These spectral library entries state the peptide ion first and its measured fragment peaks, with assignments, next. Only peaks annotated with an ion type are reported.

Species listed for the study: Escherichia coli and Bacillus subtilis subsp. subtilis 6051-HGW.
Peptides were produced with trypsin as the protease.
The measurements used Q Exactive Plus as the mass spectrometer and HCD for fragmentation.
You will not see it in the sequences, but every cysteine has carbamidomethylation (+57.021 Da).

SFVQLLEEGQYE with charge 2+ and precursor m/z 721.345
101.071 12 immonium Q
102.055 23 immonium E
120.081 25 immonium F
136.076 100 immonium Y
148.060 38 y1
186.087 34 int GQ
207.113 25 a2
228.134 11 int VQ
235.108 47 b2
297.118 10 int EGQ-H2O
311.123 82 y2
315.130 23 int EGQ
334.176 10 b3
341.216 7 int VQL
375.201 7 int FVQ
421.172 9 y3-H2O
462.237 9 b4
557.310 8 b5-H2O
575.320 11 b5
ID confidence: near certain

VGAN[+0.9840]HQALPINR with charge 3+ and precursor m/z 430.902
101.071 2 immonium Q
110.072 18 immonium H
129.102 22 a2
157.097 17 b2
175.119 15 y1
225.098 10 int N[+0.9840]H-CO
250.153 12 y4^2+
253.093 4 int N[+0.9840]H
266.126 4 int HQ
272.135 8 y2-NH3
289.164 7 y2
324.131 4 int AN[+0.9840]H
381.152 22 int N[+0.9840]HQ
402.245 12 y3
452.186 3 int AN[+0.9840]HQ
474.772 21 y8^2+
482.269 3 y4-NH3
499.299 100 y4
523.776 3 y9-NH3^2+
532.284 11 y9^2+
558.799 4 b11^2+
596.316 27 y11^2+
612.385 23 y5
679.315 3 b7
683.420 53 y6
811.478 53 y7
ID confidence: near certain